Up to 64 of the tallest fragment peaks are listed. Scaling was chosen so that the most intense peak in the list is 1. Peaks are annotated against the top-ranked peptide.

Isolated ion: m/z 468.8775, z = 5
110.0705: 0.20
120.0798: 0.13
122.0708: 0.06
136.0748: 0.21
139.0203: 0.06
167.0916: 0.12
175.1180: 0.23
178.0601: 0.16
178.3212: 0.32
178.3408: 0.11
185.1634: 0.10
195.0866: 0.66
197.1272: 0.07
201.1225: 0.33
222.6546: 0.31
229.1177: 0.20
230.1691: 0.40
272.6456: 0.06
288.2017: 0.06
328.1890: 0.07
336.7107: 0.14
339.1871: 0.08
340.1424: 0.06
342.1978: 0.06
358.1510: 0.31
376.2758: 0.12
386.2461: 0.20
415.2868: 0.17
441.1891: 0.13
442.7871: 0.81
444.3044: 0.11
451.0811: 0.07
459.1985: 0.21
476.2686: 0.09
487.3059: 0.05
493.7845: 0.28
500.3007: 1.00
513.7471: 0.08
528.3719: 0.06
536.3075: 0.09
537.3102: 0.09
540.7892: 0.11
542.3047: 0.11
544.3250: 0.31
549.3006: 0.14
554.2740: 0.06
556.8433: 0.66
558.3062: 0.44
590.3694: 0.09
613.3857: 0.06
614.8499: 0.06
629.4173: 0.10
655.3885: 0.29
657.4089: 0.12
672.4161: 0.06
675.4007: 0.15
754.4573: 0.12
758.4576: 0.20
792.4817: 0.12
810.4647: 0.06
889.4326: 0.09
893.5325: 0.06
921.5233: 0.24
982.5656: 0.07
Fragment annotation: 175.1180 (y1 +R); 288.2017 (y2 +I); 444.3044 (y3 +R); 222.6546 (y3++); 672.4161 (y5 +LD); 336.7107 (y5++); 386.2461 (y6++ +V); 442.7871 (y7++ +L); 500.3007 (y8++ +D); 556.8433 (y9++ +I); 613.3857 (y10++ +I); 590.3694 (y13+++ +GK(tmt)E); 195.0866 (b2 +GH); 358.1510 (b3 +Y); 459.1985 (b4 +T); 493.7845 (b7++ +IGK(tmt)); 558.3062 (b8++ +E); 614.8499 (b9++ +I); 542.3047 (y4-NH3); 655.3885 (y5-NH3); 754.4573 (y6-NH3); 982.5656 (y8-NH3); 340.1424 (b3-H2O); 441.1891 (b4-H2O); 554.2740 (b5-H2O); 549.3006 (b8-H2O++); 167.0916 (a2); 201.1225 (ID-CO internal); 229.1177 (ID internal); 328.1890 (DLV internal); 415.2868 (GK(tmt) internal); 487.3059 (K(tmt)E internal); 528.3719 (IGK(tmt) internal); 544.3250 (GK(tmt)E internal); 629.4173 (TIGK(tmt) internal); 657.4089 (IGK(tmt)E internal); 110.0705 (Imm-H); 136.0748 (Imm-Y); 230.1691 (cleaved tag)
Sequence: GHYTIGK(tmt)EIIDLVLDRIR
Match confidence: very high, 99%
Mods: a TMT 6/10/11-plex tag on K7 | Elemental formula: C103[13C]4H179N28[15N]O29 | Calculated mass: 2339.3528 Da | Error: -0.7 ppm | Share of listed intensity explained: 76% | Backbone bonds with an ion: 14 of 17 | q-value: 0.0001

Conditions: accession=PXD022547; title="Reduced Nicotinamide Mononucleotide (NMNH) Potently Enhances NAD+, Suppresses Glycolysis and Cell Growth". The sample was sourced from Homo sapiens. Experimental condition: material: cultured cells. Enzyme used for proteolysis: trypsin. Fragmentation by HCD; spectra measured on Orbitrap Fusion Lumos.